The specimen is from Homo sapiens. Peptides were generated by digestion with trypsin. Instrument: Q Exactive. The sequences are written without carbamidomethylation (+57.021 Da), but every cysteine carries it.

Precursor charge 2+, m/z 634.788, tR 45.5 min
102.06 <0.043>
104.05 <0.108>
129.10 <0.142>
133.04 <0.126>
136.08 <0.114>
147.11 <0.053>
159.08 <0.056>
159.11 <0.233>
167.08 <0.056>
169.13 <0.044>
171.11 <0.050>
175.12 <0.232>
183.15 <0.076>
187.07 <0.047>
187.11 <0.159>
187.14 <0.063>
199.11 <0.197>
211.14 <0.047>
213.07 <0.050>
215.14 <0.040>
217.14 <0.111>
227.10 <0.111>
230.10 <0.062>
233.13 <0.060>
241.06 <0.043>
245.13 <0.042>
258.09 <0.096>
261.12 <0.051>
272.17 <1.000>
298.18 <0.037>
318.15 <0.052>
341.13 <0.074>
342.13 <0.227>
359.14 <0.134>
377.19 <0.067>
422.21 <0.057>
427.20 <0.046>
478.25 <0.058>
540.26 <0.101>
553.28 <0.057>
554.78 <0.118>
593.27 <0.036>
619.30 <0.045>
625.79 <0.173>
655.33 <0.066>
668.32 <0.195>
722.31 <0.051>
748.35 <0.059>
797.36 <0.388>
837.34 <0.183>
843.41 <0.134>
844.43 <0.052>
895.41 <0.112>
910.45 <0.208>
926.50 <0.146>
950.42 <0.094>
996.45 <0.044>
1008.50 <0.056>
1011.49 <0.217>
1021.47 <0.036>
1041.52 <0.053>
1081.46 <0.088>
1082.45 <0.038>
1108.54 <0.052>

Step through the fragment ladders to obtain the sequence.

The 2+ precursor at m/z 634.788 corresponds to a neutral mass of 1267.561 Da.

y fragments, read from the C-terminus, starting with one water and one proton (19.018):
y1 175.12: +156.10 = R
y3 377.19: +202.07 = a gap consistent with A + M, or D + S
y4 540.26: +163.07 = Y
y5 668.32: +128.06 = Q
y6 797.36: +129.04 = E
y7 910.45: +113.09 = L/I
y8 1011.49: +101.04 = T
y9 1108.54: +97.05 = P
From the final y ion to the whole peptide (MH+): 160.03 = C(+57.02)

Beginning at a proton (1.007), read the b ions from the N-terminus:
b2 258.09: +257.08 = a gap consistent with C(+57.02) + P, or E + Q
b3 359.14: +101.05 = T

Sequence with mass gaps: CPTLEQY[202.07]R. L is written for L/I.

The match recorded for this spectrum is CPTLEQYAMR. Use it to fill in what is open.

AM accounts for the 202.07 gap (calc. 202.078).
Total: 1267.569 Da calculated, 1267.561 Da from the precursor.

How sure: 90%
Annotation: imm. E = 102.06, imm. M = 104.05, a1 = 133.04, imm. Y = 136.08, y1 = 175.12, a2 = 230.10, b2 = 258.09, b3-H2O = 341.13, b3 = 359.14, y3 = 377.19, y4 = 540.26, y9^2 = 554.78, p-H2O^2 = 625.79, y5 = 668.32, y6 = 797.36, y7 = 910.45, y8 = 1011.49, y9 = 1108.54
Another precursor seems to contribute: YPLFEGQETGK, charge 2, m/z 634.81; its peaks: y1 = 147.11, b2 = 261.12, y6 = 619.30, y7 = 748.35, y8 = 895.41, y9 = 1008.50